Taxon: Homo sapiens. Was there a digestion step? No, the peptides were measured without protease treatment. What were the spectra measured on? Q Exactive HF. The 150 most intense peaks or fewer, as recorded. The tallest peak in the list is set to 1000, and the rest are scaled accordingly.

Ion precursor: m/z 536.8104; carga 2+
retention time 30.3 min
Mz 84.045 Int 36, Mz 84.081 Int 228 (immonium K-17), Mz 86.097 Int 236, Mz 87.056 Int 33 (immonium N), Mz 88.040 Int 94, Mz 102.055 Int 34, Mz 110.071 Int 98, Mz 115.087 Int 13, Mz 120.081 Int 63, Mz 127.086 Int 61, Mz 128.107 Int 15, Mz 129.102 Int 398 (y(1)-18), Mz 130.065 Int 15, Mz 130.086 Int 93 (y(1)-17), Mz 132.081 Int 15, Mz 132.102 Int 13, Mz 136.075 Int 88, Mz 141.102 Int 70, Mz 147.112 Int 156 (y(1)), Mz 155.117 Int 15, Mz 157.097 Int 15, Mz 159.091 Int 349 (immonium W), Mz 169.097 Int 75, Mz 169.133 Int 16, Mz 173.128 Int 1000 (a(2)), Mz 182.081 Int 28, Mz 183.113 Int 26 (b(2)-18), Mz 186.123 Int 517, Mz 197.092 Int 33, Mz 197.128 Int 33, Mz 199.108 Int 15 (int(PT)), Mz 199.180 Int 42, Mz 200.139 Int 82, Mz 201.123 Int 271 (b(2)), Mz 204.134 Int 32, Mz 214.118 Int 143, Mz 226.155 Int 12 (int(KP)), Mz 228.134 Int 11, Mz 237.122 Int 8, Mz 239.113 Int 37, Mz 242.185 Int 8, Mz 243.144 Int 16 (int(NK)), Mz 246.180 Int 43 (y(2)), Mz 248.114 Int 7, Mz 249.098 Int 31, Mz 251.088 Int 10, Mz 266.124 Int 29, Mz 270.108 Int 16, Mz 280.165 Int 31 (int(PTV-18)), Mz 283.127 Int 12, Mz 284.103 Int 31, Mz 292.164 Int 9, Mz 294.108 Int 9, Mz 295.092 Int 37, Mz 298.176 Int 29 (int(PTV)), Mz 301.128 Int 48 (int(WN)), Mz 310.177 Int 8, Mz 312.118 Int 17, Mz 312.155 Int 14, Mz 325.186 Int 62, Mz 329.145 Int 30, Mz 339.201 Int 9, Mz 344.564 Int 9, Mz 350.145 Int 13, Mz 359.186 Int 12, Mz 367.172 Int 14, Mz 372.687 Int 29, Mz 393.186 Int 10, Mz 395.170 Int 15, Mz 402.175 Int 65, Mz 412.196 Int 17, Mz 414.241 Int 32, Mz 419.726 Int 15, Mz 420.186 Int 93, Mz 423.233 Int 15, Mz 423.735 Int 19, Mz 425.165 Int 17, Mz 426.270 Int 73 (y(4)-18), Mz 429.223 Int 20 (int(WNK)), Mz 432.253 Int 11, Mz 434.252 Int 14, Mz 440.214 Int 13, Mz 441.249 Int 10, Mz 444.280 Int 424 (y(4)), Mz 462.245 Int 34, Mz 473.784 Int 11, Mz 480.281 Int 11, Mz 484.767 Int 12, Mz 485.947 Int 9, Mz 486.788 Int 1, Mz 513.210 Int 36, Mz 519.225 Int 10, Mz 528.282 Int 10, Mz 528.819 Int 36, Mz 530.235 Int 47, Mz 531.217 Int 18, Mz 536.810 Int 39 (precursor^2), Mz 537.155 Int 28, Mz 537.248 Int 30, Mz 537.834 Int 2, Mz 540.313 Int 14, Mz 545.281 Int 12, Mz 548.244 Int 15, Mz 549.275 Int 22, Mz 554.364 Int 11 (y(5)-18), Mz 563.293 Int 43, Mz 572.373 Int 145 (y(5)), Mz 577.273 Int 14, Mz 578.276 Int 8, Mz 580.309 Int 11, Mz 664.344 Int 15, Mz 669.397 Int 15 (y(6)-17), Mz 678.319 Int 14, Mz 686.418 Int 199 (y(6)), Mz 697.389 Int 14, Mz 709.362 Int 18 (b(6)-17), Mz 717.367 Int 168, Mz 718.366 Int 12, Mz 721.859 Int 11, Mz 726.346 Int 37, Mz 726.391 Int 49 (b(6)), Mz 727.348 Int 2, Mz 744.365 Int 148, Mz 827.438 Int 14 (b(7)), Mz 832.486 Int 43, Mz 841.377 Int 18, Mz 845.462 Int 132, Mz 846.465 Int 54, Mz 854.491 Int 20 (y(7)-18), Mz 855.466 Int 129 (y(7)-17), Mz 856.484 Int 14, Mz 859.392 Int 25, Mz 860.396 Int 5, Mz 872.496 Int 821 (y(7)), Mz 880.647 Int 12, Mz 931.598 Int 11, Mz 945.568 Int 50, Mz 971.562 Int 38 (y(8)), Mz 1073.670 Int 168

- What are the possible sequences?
    TVWNKPTVK (high)
Further peaks fit a co-eluting peptide: NVDPVQHTY/2 at m/z 536.76, with y(1) 182.081, b(2) 214.118, y(2) 283.127, b(3) 329.145, y(3) 420.186, y(4) 548.244, y(6) 744.365, y(7) 859.392